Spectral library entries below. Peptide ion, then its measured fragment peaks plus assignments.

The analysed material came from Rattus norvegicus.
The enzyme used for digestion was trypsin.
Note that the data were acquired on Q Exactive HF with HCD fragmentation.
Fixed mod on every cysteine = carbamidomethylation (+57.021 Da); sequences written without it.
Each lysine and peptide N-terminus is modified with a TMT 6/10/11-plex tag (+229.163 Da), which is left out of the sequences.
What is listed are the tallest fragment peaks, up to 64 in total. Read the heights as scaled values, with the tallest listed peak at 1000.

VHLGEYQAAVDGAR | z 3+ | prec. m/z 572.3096
101.071|136 <Imm-Q>
102.055|92 <Imm-E>
110.064|92
110.072|1000 <Imm-H>
136.076|305 <Imm-Y>
159.092|127
175.119|259 <y1>
212.103|93
216.825|187
216.865|315
216.959|99
216.989|232
217.010|314
217.032|149
230.170|423 <whole tag>
233.652|82 <b2^2>
248.180|267
303.177|254 <y3>
304.287|111
316.204|156
318.705|153 <b4^2>
329.239|93 <b1>
343.253|79
356.702|334
362.240|98
364.728|328
370.218|119
376.279|402
383.227|212 <b5^2>
418.204|106 <y4>
426.761|112
428.740|78
466.298|321 <b2>
471.256|106
477.326|370
515.265|97
528.784|99 <b7^2>
534.345|103
543.251|85
557.390|81
564.301|104 <b8^2>
566.324|147
566.651|89
588.310|221 <y6>
590.407|178
602.375|518
614.413|321
631.399|154
645.380|124
648.348|81
659.349|270 <y7>
712.897|81
728.453|441
735.388|278 <b12^2>
765.448|124 <b5>
776.486|112
780.442|117
780.928|165
787.406|136 <y8>
856.475|160
863.442|169
874.480|214
964.488|170
1005.593|84
ID confidence: 99%

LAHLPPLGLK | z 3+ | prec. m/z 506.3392
101.071|51
102.055|101
104.053|54
110.072|260 <Imm-H>
113.071|51
120.081|148
153.066|49
175.119|122
183.150|81 <internal LP-CO>
199.072|252
211.146|70 <internal LP>
217.172|67
218.158|60
218.180|64
230.170|358 <whole tag>
256.094|51
276.179|155 <b3^2>
288.203|51
298.140|128
315.261|59 <a1>
332.719|74 <b4^2>
339.203|51
343.255|219 <b1>
376.276|472 <y1>
377.284|102
378.762|150 <y5^2>
393.235|56
412.737|68
414.291|189 <b2>
427.290|523 <y6^2>
442.243|181
444.305|113
466.299|66
472.301|82
474.752|63
489.367|116 <y2>
490.361|54
492.290|57
523.347|418
524.287|109
524.801|52
527.341|247
545.351|449
546.380|297 <y3>
551.351|546 <b3>
560.308|76
614.407|50
630.436|60
636.434|193
640.427|170
658.436|1000
659.453|318
664.439|219 <b4>
672.375|54
681.385|126
681.887|154
748.950|66
756.520|249 <y5>
757.509|241
781.373|98
853.576|69 <y6>
855.535|53
872.532|63
880.443|52
ID confidence: 99%

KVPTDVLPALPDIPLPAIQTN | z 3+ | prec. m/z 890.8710
107.967|254
133.061|207 <y1>
141.103|114 <internal PA-CO>
169.097|590 <internal PA>
183.150|137 <internal LP-CO>
211.145|243 <internal LP>
213.087|401 <internal PD>
226.119|66
230.114|112 <internal QT>
230.170|109 <whole tag>
234.107|180 <y2>
242.150|163 <internal IQ>
254.188|126
282.181|509 <internal LPA>
298.177|171 <internal VPT>
299.208|70
304.299|129
308.198|66 <internal PLP>
309.157|112
326.174|270
327.129|115
327.170|109
344.157|290 <y3-H2O>
345.144|111 <y3-NH3>
362.168|220 <y3>
376.276|153
379.234|265 <internal PALP>
410.240|366 <internal PAIQ>
411.249|77
423.226|151 <internal PDIP>
492.318|93 <internal PLPAI>
494.259|200 <internal PALPD>
500.316|254 <b5^2>
508.312|84
511.288|109 <internal PAIQT>
536.307|171 <internal PDIPL>
549.849|176 <b6^2>
605.892|95
606.393|799 <b7^2>
607.356|73
620.380|82 <internal PLPAIQ>
625.334|114 <y6-H2O>
626.315|124 <y6-NH3>
643.341|487 <y6>
654.916|208 <b8^2>
686.498|171 <b2>
689.938|73
690.438|951 <b9^2>
733.486|68
746.981|1000 <b10^2>
853.021|533 <b12^2>
853.511|420
854.488|69
909.571|195 <b13^2>
910.056|166
999.623|90 <b5>
1000.628|90 <b5 13C>
1015.135|105
1098.688|143 <b6>
1117.618|357
1211.781|615 <b7>
1379.864|111 <b9>
1492.957|345 <b10>
1704.997|69
ID confidence: 99%

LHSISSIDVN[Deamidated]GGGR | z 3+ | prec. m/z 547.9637
110.072|184 <Imm-H>
120.081|37
136.076|84
173.129|88 <internal SI-CO>
175.119|72 <y1>
187.108|97
201.123|40 <internal SI>
217.422|113
226.664|51
230.171|1000 <whole tag>
240.660|116 <b2^2>
248.181|160
270.146|37
270.179|43
275.171|94 <b3-H2O^2>
284.176|195 <b3^2>
313.245|62
317.717|66
326.722|142
330.271|85
331.712|51 <b4-H2O^2>
340.719|72 <b4^2>
343.254|85 <b1>
346.184|376 <y4>
358.229|68
375.228|111 <b5-H2O^2>
376.276|148
384.235|72 <b5^2>
399.189|29
403.184|38 <internal SSID>
409.738|121
418.747|110 <b6-H2O^2>
427.752|42 <b6^2>
444.185|52 <y5-NH3>
461.212|338 <y5>
480.314|129 <b2>
484.318|76
491.296|52
504.334|34
516.758|122
520.326|58
525.812|36
526.323|35
527.357|102
533.819|227
539.341|33
541.808|90 <b8^2>
560.279|252 <y6>
567.346|217 <b3>
571.364|38
607.257|31
675.307|260 <y7>
680.426|46 <b4>
737.369|533
754.400|59
767.456|39 <b5>
788.392|46 <y8>
836.491|55 <b6-H2O>
854.487|40 <b6>
875.420|67 <y9>
937.505|43
938.510|49
940.512|43
962.459|116 <y10>
ID confidence: 99%